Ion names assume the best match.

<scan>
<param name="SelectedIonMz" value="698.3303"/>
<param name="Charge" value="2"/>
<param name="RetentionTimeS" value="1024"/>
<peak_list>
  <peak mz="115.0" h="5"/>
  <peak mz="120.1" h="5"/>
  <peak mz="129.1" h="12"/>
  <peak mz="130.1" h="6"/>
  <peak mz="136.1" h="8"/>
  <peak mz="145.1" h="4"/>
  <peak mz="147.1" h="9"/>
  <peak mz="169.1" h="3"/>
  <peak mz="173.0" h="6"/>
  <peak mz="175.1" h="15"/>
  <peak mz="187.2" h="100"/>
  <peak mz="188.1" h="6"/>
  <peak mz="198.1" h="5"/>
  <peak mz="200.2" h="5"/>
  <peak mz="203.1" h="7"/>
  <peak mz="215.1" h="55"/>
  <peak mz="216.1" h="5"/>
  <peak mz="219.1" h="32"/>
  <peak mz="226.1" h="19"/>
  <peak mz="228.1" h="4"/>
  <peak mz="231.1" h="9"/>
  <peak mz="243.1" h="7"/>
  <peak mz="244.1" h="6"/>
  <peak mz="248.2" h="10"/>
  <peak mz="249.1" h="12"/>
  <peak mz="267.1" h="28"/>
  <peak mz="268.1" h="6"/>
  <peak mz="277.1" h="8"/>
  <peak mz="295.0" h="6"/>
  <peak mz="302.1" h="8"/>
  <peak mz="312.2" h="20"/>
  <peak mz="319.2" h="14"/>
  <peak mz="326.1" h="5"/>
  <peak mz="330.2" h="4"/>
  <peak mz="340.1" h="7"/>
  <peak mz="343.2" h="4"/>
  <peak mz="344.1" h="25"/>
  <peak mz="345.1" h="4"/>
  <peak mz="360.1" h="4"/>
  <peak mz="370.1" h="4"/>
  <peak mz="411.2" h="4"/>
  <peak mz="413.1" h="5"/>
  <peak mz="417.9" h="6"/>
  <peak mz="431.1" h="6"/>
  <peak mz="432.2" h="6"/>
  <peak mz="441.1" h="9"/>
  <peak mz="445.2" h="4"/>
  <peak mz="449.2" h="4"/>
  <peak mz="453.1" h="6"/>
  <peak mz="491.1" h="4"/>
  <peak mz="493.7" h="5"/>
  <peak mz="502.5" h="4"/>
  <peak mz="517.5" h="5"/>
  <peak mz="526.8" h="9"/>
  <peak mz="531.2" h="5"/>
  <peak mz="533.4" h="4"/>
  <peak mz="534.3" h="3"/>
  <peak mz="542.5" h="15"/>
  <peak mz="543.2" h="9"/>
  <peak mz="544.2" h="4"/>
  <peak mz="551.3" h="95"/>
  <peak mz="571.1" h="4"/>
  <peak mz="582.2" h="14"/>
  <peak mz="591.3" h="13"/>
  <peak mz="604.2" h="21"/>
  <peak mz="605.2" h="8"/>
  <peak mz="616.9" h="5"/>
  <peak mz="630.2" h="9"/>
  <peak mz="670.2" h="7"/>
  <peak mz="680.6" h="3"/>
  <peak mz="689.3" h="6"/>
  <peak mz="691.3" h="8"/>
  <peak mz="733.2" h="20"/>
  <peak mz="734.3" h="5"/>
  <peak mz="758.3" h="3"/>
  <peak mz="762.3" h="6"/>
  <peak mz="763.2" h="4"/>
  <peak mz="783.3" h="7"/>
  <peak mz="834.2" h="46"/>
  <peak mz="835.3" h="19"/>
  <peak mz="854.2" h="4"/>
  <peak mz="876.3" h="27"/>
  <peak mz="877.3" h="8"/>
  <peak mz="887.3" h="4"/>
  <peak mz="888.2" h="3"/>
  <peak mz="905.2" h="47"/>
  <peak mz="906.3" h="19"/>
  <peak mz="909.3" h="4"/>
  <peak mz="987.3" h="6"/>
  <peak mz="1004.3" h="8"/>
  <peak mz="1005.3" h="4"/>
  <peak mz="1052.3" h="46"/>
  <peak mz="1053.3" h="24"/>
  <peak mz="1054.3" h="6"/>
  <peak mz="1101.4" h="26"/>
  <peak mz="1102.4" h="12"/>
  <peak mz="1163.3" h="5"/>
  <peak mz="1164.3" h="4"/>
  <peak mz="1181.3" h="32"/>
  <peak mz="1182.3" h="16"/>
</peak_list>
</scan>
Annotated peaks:
ion	m/z
imm F	120.1
imm Y	136.1
y1	175.1
a2	187.2
b2	215.1
y2-NH3	295.0
y2	312.2
b3-H2O	326.1
b3	344.1
y3	441.1
b4	491.1
y8++	526.8
y9-H2O++	582.2
y9++	591.3
y4	604.2
y4 13C	605.2
y5	733.2
y5 13C	734.3
y6	834.2
y6 13C	835.3
y7-H2O	887.3
y7	905.2
y7 13C	906.3
y8	1052.3
y8 13C	1053.3
y9-H2O	1163.3
y9	1181.3
y9 13C	1182.3
Sequence: TLEFATEYEHR
Certainty: 0.99
Runners-up: none
Modifications: none; Formula: C62H90N16O21; Theoretical neutral mass: 1394.6466 Da; Share of listed intensity explained: 49%; Backbone bonds with an ion: 9 of 10; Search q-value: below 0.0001; Observed mass: 1394.646 Da

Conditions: Species in the dataset: Drosophila melanogaster and Homo sapiens. Recorded for this sample: strain: S2. The proteins underwent trypsin digestion. Mass spectrometer used: Orbitrap Fusion. The fragment scans are low resolution (about ±0.5 m/z).